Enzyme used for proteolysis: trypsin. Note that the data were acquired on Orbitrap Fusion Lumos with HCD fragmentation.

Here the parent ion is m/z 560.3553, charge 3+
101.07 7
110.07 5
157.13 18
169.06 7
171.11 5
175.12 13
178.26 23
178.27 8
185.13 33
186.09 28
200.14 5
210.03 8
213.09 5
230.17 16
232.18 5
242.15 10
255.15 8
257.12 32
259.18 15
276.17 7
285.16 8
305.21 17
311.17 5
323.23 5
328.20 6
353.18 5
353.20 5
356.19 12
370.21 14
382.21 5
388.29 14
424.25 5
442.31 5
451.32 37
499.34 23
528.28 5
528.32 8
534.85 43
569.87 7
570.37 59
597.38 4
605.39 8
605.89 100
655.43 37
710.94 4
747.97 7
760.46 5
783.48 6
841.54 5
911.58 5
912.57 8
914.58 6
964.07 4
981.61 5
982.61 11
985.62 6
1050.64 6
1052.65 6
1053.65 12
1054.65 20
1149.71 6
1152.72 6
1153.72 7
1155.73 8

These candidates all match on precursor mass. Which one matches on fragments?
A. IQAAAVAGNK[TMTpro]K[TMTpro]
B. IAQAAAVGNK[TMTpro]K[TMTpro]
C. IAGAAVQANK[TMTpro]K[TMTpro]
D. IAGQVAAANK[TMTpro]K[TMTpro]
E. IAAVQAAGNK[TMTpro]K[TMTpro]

Best fit: D
The b and y ions that match come to 5 for A, 6 for B, 8 for C, 12 for D and 6 for E.

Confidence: confident, 99%
Fragment annotation:
y6++: 605.89
y5++: 570.37
y4++: 534.85
y1: 451.32
y7++: 655.43
b2: 185.13
internal AGQ: 257.12
internal GQ: 186.09
y3++: 499.34
a2: 157.13
tag ion: 305.21
b4: 370.21
internal AGQV: 356.19
b3: 242.15
internal GQV: 285.16
y9++: 747.97
imm Q: 101.07
y10++: 783.48
b4-NH3: 353.18
internal VA: 171.11
y2++: 442.31
y8-NH3++: 710.94
y6-NH3++: 597.38